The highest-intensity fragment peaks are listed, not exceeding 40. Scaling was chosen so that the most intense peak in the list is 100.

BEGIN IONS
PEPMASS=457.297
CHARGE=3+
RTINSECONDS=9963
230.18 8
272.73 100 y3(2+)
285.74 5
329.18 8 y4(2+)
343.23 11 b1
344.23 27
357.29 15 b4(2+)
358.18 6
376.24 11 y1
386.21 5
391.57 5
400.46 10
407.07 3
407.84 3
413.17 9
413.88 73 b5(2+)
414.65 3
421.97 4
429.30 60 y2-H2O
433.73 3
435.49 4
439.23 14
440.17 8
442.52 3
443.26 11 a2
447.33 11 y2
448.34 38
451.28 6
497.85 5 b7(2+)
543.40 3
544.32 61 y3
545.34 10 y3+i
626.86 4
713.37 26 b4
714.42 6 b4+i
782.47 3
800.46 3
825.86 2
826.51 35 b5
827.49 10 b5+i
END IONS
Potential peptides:
- (+229.16)-LQELLPAK(+229.16)	99%
Molecular formula: C58[13C]8H114N12[15N]2O16 | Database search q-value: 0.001 | From protein: Vitamin K-dependent gamma-carboxylase (Ggcx, O88496) | Location: 327-334 | Measured neutral mass: 1368.869 Da | Residues the ladder does not order: Q2-L4

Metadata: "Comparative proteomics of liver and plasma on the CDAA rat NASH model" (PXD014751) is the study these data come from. Biological source: Rattus norvegicus. Conditions of this sample: strain: Han Wistar (RjHan:WI); time: 12 weeks on diet; diet: CDAA and CSAA animals mixed in one TMT plex. Protease for the digest: trypsin. Instrument: Orbitrap Fusion Lumos (fragmentation by CID). Fragment m/z values are accurate only to about 0.5.